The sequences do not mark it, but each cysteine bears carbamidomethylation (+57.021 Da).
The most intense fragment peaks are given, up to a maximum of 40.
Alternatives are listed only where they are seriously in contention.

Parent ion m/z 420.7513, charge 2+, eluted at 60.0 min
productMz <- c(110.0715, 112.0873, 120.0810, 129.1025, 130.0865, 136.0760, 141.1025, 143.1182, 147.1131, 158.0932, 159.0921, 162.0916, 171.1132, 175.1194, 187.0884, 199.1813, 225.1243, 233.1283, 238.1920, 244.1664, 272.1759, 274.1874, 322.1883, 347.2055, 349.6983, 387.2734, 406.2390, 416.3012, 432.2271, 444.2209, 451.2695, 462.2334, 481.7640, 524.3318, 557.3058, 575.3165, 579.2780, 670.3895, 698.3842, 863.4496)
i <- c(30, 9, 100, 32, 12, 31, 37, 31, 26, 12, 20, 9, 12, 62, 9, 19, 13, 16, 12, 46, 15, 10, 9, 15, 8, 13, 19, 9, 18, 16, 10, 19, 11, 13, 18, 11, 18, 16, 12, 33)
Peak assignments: no assignments
Candidates, best first: no confident match
Precursor neutral mass: 839.488 Da

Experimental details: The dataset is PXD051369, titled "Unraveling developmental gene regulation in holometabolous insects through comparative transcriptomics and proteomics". Taxonomy: Bombyx mori. Experimental condition: material: whole animal; time: pupa, day 3 post-pupation; stage: pupa. Enzyme used for proteolysis: trypsin. Mass spectrometer: Orbitrap Exploris 480. Fragmentation method: HCD.